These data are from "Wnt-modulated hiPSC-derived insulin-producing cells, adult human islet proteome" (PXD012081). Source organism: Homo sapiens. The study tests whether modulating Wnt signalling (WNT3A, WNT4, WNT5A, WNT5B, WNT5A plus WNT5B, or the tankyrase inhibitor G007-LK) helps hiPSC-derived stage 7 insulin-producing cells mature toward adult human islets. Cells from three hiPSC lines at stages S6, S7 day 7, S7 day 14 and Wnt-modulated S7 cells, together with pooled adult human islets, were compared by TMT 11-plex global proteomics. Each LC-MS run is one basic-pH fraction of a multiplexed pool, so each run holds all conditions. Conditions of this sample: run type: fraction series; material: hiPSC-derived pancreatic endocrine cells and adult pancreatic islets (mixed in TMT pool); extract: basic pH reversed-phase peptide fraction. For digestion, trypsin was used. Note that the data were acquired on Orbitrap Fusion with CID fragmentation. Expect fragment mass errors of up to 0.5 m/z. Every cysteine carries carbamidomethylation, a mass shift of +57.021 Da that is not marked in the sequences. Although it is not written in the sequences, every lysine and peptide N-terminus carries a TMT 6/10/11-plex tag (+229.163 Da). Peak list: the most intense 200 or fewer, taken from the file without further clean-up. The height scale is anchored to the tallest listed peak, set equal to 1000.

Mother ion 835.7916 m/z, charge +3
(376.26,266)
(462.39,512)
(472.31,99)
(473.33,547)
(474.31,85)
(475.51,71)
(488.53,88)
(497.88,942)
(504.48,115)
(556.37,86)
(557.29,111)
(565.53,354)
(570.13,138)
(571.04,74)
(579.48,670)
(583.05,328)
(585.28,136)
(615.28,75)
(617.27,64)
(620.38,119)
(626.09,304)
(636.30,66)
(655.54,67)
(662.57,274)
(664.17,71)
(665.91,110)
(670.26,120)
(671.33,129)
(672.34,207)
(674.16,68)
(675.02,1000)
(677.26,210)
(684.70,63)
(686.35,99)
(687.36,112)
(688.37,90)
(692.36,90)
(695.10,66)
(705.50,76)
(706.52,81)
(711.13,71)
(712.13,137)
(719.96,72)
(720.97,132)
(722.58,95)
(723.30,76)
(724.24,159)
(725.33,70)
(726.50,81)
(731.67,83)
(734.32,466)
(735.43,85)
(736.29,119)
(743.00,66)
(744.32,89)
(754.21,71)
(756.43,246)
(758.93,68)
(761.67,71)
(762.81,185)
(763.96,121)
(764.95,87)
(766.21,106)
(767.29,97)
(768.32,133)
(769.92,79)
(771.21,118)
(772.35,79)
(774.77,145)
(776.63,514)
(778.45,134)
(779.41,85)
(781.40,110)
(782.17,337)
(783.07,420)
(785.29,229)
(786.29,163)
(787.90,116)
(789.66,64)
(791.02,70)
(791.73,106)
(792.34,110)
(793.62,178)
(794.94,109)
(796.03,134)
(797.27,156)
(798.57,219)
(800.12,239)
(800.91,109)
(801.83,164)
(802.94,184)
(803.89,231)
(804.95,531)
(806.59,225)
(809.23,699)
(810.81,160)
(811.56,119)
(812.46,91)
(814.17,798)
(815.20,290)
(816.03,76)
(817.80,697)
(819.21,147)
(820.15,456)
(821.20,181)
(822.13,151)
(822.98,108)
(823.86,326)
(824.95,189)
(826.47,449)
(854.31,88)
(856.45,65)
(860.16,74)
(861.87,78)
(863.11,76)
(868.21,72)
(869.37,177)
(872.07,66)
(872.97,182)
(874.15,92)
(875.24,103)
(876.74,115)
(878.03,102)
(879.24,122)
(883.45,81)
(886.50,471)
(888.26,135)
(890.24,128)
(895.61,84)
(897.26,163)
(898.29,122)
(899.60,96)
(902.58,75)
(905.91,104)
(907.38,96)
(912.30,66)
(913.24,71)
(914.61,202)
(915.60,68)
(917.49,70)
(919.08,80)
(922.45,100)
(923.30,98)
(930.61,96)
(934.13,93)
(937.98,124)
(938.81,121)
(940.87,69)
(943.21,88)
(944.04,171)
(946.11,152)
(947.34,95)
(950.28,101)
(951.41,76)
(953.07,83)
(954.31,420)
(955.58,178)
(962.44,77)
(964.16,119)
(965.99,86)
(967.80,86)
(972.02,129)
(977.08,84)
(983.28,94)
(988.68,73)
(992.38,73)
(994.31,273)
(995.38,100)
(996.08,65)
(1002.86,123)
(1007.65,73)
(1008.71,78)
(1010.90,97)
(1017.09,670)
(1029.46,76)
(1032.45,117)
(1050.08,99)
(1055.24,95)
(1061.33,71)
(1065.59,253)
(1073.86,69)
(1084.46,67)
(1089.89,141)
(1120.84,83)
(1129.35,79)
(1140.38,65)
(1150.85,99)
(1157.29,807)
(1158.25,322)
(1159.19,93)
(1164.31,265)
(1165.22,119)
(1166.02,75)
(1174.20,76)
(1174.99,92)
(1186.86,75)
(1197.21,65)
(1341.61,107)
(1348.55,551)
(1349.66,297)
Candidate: EIISHNAYPSPLGYGGFPK
Est. probability: 99%
PTMs: only the fixed ones | Chemical formula: C112[13C]8H179N25[15N]2O31 | Precursor mass error: +2.4 ppm | Share of listed intensity explained: 36% | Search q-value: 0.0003 | Source protein: Methionine aminopeptidase 1D, mitochondrial (METAP1D, Q6UB28) | Protein positions: 131-149 | Organism: Homo sapiens | Precursor neutral mass: 2504.353 Da | Order not shown by the fragments: P11-L12, G16-F17, P18-K19
Peak assignments: 473.33 y2, 677.26 y4, 734.32 y5, 897.26 y6, 954.31 y7, 583.05 y9 2+, 626.09 y10 2+, 1348.55 y11, 675.02 y11 2+, 756.43 y12 2+, 791.73 y13 2+, 917.49 y15 2+, 1073.86 y18 2+, 585.28 b3, 672.34 b4, 809.23 b5, 462.39 b6 2+, 994.31 b7, 497.88 b7 2+, 1157.29 b8, 579.48 b8 2+, 1341.61 b10, 671.33 b10 2+, 776.63 b12 2+, 804.95 b13 2+, 886.50 b14 2+, 1017.09 b17 2+, 1140.38 b8-NH3, 474.31 y2 isotope, 735.43 y5 isotope, 995.38 b7 isotope, 1158.25 b8 isotope, 1349.66 y11 isotope